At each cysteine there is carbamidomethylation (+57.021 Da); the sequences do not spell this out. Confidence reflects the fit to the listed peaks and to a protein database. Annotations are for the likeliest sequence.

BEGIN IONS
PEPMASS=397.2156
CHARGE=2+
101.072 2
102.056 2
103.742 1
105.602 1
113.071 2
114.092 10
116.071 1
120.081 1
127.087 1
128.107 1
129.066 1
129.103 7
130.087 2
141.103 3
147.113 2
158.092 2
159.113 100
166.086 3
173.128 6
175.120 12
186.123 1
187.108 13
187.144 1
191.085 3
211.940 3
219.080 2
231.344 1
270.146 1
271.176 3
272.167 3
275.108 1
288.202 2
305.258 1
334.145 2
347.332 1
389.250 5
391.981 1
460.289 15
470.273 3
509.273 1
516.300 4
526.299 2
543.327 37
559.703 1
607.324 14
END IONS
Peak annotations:
| m/z | ion |
|---|---|
| 175.120 | y1 +R |
| 288.202 | y2 +L |
| 389.250 | y3 +T |
| 460.289 | y4 +A |
| 607.324 | y5 +M[Oxidation] |
| 187.108 | b2 +SV |
| 334.145 | b3 +M[Oxidation] |
| 158.092 | y1-17 |
| 271.176 | y2-17 |
| 543.327 | y5-64 |
| 270.146 | b3-64 |
| 159.113 | a2 |
| 191.085 | internal M[Oxidation]A-28 |
| 219.080 | internal M[Oxidation]A |
Interpretation: SVM[Oxidation]ATLR (almost certain)
Chemical formula: C32H60N10O11S; Monoisotopic mass: 792.4164 Da; Precursor mass error: +0.3 ppm; Cleavages seen: 5 of 6; Observed mass: 792.417 Da

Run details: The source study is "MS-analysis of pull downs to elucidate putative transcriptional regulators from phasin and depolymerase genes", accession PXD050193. Taxon: Cupriavidus necator H16. Biotinylated promoter DNA on streptavidin magnetic beads pulled down proteins from French-press lysates. Eluates were separated by SDS-PAGE, then in-gel reduced, alkylated and trypsin-digested, and desalted on C18 StageTips. Analysis used a 50 cm C18 nanoLC column on a Q Exactive HF, DDA top10 HCD. Experimental condition: strain: Re2058/pCB113 (derived from H16); material: promoter pull-down eluate from crude protein extract; medium: mineral salts medium with canola oil and urea; treatment: promoter DNA pull-down. Digestion of the proteins employed trypsin. Spectra were acquired on Q Exactive HF. Processing: isotope clusters collapsed and converted to charge 1; other peaks left as measured.